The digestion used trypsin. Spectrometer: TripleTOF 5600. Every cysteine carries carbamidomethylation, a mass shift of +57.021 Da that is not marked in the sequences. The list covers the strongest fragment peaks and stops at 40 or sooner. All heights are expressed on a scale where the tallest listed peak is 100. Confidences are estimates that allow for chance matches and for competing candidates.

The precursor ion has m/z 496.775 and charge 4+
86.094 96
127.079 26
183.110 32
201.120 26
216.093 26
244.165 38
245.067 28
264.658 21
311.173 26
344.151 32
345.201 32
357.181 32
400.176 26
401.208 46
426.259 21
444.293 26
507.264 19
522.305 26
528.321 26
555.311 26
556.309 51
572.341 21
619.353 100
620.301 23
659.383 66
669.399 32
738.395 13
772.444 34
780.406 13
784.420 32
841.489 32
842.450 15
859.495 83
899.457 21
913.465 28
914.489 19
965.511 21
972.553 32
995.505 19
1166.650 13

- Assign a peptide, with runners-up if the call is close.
  AKNEILDEVISLSQVTPK
Certainty: almost certain
Runners-up: n/a

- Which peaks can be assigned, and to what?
  244.165  y(2)
572.341  y(5)
659.383  y(6)
772.444  y(7)
859.495  y(8)
972.553  y(9)
556.309  b(5)
669.399  b(6)
784.420  b(7)
913.465  b(8)
555.311  y(5)-NH3
841.489  y(8)-H2O
842.450  y(8)-NH3
183.110  b(2)-NH3
995.505  b(9)-NH3
86.094  Imm-L/I

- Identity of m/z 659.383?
  The m/z 659.383 peak is y(6), meaning the last 6 residues (SQVTPK), charge 1+.

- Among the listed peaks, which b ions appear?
  b5, b6, b7 and b8.

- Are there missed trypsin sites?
  The missed-cleavage count is 1, with no cut after K2.

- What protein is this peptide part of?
  Dynamin-like GTPase OPA1, mitochondrial (OPA1, O60313), residues 597 to 614.